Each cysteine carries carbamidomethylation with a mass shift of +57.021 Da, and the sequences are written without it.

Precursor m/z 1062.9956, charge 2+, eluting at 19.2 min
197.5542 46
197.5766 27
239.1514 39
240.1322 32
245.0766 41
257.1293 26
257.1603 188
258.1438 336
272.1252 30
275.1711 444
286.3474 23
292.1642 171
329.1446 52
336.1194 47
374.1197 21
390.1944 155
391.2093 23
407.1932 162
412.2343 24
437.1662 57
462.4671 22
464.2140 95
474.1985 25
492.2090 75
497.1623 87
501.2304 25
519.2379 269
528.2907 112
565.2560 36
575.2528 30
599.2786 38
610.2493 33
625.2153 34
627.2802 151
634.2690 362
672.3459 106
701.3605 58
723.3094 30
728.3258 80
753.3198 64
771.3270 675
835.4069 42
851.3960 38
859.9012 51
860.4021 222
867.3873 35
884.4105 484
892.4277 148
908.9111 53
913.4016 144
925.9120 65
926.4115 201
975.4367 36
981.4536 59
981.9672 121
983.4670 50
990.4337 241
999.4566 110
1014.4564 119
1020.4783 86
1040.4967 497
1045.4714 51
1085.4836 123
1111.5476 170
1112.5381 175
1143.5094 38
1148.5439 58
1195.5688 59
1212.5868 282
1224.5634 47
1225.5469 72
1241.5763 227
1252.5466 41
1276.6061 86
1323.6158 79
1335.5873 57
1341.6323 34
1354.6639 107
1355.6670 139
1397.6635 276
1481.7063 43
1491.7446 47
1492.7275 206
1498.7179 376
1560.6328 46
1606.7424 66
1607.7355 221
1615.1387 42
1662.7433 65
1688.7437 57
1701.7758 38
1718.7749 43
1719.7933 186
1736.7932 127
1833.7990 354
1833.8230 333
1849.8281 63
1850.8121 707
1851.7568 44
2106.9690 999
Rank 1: YKDGYTGQTAGVLHDEDQK, probability 0.99
Precursor error: +0.3 ppm | Cleavages seen: 16 of 18 | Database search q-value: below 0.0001 | Organism: Sordaria macrospora
Explained peaks:
  257.1603 y2-H2O
  258.1438 y2-NH3
  275.1711 y2
  292.1642 b2
  336.1194 internal-DGY
  390.1944 y3
  407.1932 b3
  437.1662 internal-DGYT
  464.2140 b4
  497.1623 internal-HDED
  501.2304 y4-H2O
  519.2379 y4
  599.2786 a5
  610.2493 b5-NH3
  627.2802 b5
  634.2690 y5
  728.3258 b6
  753.3198 y6-H2O
  771.3270 y6
  851.3960 y16-NH3++
  859.9012 y16++
  867.3873 y7-NH3
  884.4105 y7
  908.9111 y17-NH3++
  913.4016 b8
  925.9120 b17++
  981.4536 y18++
  983.4670 y8
  1014.4564 b9
  1040.4967 y9
  1085.4836 b10
  1111.5476 y10
  1195.5688 y11-NH3
  1212.5868 y11
  1224.5634 b12-NH3
  1241.5763 b12
  1323.6158 y12-NH3
  1354.6639 b13
  1355.6670 b13 isotope
  1397.6635 y13
  1481.7063 y14-NH3
  1491.7446 b14
  1498.7179 y14
  1606.7424 b15
  1701.7758 y16-NH3
  1718.7749 y16
  1833.7990 b17-NH3
  1833.8230 y17
  1850.8121 b17
Probably co-isolated: EDEYNAQQQQGYGSPQQR, 2+, precursor 1063.46. Ions: b2 245.0766, b3 374.1197, y4 528.2907, y6 672.3459, y7 835.4069, y8 892.4277, y9 1020.4783, y10 1148.5439, y11 1276.6061

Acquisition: Sample organism: Sordaria macrospora. Sample details: strain: R19027 (wild type); genotype: wild type; genome: PRJNA391581; material: mycelium; time: 7 days; medium: BMM liquid medium; method: trypsin digestion, pH 8. Peptides were produced with trypsin as the protease.